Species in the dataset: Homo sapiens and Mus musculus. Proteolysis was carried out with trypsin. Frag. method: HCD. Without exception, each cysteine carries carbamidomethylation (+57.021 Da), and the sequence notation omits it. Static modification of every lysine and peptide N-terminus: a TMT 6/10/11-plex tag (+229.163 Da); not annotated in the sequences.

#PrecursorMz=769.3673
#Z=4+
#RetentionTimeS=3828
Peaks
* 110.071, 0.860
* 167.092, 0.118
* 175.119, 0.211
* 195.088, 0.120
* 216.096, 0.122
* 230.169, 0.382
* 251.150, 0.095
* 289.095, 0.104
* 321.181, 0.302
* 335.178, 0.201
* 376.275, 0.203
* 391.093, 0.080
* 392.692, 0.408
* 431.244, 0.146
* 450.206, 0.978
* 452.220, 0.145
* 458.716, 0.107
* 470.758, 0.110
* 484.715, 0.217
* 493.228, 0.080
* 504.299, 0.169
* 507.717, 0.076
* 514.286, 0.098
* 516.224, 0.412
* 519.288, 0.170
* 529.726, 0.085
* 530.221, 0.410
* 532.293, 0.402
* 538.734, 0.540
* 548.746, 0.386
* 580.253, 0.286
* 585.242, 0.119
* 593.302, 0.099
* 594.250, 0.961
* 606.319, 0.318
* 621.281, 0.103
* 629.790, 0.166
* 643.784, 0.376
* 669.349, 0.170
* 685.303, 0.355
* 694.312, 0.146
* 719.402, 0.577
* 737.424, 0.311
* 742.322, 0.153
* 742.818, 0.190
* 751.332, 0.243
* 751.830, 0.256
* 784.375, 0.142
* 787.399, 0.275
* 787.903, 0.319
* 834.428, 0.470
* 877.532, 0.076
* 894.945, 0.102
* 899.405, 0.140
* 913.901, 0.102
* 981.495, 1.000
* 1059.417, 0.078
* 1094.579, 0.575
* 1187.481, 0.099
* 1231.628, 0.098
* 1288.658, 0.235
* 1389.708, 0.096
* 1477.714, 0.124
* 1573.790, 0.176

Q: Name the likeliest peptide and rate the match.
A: SNTHDDCQVTNPSTGHLFDLSSLSGR - 99%

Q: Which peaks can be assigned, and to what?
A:
  110.071 Imm-H
  167.092 int(GH-CO)
  175.119 y1
  195.088 int(GH)
  216.096 int(NT)
  230.169 whole tag
  251.150 int(HL)
  289.095 int(CQ)
  335.178 b4^2
  391.093 int(DDC)
  392.692 b5^2
  431.244 b2
  450.206 b6^2
  504.299 a3
  514.286 b3-H2O
  519.288 y5
  530.221 b7^2
  532.293 b3
  585.242 b8-H2O^2
  593.302 int(PSTGHL)
  594.250 b8^2
  606.319 y6
  643.784 b9^2
  669.349 b4
  685.303 b10-H2O^2
  694.312 b10^2
  719.402 y7
  742.322 b11-H2O^2
  742.818 b11-NH3^2
  751.332 b11^2
  751.830 b11^2 isotope
  784.375 b5
  787.399 y15^2
  787.903 y15^2 isotope
  834.428 y8
  894.945 y17^2
  899.405 b6
  913.901 b15-NH3^2
  981.495 y9
  1094.579 y10
  1187.481 b8
  1231.628 y11
  1288.658 y12
  1389.708 y13
  1573.790 y15

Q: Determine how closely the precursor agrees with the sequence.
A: Theoretical m/z = 769.3663, thus error = +1.3 ppm.

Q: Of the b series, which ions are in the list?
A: b2, b3, b4, b5, b6, b7, b8, b9, b10 and b11.

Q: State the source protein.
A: Cation-independent mannose-6-phosphate receptor (Igf2r, Q07113, Mus musculus), residues 1503 to 1528.